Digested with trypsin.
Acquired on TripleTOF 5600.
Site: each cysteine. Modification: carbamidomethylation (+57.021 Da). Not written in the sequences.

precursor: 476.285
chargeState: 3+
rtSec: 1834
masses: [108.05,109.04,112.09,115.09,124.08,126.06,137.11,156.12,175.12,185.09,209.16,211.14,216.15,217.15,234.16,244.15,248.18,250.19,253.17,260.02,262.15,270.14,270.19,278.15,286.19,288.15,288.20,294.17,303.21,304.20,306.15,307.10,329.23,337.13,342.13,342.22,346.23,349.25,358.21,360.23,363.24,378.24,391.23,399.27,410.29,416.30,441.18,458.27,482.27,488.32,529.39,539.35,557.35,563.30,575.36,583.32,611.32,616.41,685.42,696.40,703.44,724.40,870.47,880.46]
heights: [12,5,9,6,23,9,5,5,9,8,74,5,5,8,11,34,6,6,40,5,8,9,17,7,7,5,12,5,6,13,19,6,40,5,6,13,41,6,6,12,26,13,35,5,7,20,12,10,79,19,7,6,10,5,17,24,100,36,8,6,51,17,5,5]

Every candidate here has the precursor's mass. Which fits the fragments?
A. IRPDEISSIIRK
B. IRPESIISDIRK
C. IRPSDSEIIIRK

A, sequence IRPDEISSIIRK. b and y ions that find a matching peak: 9 for A, 5 for B and 4 for C.

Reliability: confident, 99%
Fragment ions:
y2 303.21
y3 416.30
y4 529.39
y5 616.41
y6 703.44
b2 270.19
b4 482.27
b5 611.32
b6 724.40
y2-NH3 286.19
y3-NH3 399.27
y6-H2O 685.42
b2-NH3 253.17
b3-H2O^2 175.12
b8-H2O 880.46
a5 583.32
a6 696.40
internal-ISS-H2O 270.14
internal-ISS 288.15
internal-PDE 342.13
R-NH3 immonium 112.09